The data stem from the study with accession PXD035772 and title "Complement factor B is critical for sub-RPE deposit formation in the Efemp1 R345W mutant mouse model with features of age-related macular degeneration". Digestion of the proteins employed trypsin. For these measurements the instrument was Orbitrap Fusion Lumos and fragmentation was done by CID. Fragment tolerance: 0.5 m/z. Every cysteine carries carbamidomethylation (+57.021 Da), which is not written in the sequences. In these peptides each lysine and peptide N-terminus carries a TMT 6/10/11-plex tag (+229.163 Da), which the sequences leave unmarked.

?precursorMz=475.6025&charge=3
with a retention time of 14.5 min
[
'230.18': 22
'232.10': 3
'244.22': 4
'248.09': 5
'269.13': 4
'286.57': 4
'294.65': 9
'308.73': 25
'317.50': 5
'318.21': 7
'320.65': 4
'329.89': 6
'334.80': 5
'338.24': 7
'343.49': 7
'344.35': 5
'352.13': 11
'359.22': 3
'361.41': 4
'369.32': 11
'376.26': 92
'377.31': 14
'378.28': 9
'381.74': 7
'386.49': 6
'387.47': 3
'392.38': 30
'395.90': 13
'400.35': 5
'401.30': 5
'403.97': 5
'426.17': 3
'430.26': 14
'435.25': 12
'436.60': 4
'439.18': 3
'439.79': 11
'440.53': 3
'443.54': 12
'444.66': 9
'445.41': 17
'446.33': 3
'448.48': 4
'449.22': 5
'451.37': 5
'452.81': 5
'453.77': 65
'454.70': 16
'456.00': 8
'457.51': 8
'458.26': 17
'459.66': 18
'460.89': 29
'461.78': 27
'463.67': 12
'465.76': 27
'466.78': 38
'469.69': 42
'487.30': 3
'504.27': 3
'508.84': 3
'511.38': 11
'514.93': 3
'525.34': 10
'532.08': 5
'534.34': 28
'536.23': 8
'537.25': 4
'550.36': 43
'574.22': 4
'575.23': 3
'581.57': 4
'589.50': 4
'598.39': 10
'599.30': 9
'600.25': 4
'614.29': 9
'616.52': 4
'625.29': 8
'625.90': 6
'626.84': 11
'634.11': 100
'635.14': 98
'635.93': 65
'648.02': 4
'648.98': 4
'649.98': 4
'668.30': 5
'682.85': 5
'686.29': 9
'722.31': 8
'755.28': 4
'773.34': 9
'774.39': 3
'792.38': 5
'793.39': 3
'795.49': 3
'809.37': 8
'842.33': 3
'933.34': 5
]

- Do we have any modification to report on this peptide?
  None to report.

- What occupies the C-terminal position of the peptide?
  K (lysine).

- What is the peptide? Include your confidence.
  RTESSCVK
ID confidence: 98%

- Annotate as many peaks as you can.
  [(308.73, "b3²⁺"), (352.13, "b4²⁺"), (376.26, "y1"), (377.31, "y1 M+1"), (395.90, "b5²⁺"), (458.26, "y2-NH3"), (466.78, "b6-H2O²⁺"), (487.30, "b2"), (525.34, "b7²⁺"), (598.39, "b3-H2O"), (722.31, "y4"), (809.37, "y5")]

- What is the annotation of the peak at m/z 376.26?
  The peak at m/z 376.26 is the ion y1, which here means the last residue (K), charge 1+.

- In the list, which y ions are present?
  y1, y4 and y5.

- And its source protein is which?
  E3 ubiquitin-protein ligase TRIP12 (Trip12, G5E870), residues 151 to 158.

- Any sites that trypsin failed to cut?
  Missed after R1; count 1.